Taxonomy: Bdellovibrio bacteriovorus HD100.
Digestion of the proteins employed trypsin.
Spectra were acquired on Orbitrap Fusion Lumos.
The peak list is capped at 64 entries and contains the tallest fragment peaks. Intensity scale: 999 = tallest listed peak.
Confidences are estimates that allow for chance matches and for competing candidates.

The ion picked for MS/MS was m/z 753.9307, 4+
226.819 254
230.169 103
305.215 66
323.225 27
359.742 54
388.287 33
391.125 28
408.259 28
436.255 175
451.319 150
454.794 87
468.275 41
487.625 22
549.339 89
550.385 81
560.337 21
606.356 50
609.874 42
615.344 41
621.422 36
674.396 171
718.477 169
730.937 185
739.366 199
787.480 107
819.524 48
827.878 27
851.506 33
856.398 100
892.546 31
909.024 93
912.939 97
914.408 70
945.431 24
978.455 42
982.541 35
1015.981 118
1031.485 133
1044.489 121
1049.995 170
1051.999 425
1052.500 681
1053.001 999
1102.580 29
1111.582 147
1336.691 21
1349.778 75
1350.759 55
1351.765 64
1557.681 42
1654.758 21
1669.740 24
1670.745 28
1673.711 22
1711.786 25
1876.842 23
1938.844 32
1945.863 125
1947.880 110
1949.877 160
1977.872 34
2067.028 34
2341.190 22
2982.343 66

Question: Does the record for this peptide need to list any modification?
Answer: Yes. Modification entry: a TMTpro tag on the N-terminus, a TMTpro tag on K3, oxidation on M12 and a TMTpro tag on K19.

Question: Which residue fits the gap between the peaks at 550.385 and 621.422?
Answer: The spacing of 71.037 matches alanine (A), whose residue mass is 71.037.

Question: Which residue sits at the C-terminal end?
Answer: Residue: lysine (K).

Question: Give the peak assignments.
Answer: 451.32 [y1], 550.39 [y2], 621.42 [y3], 718.48 [y4], 359.74 [y4(2+)], 819.52 [y5], 454.79 [b3(2+)], 560.34 [b5(2+)], 609.87 [b6(2+)], 674.40 [b7(2+)], 730.94 [b8(2+)], 787.48 [b9(2+)], 851.51 [b10(2+)], 909.02 [b11(2+)], 982.54 [b12(2+)], 305.22 [intact tag]

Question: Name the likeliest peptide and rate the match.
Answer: (tmtpro)-GNK(tmtpro)PNVELIQDM(ox)MVTPAVK(tmtpro), 90%; or (tmtpro)-GNK(tmtpro)PNVELIQDMM(ox)VTPAVK(tmtpro), 10%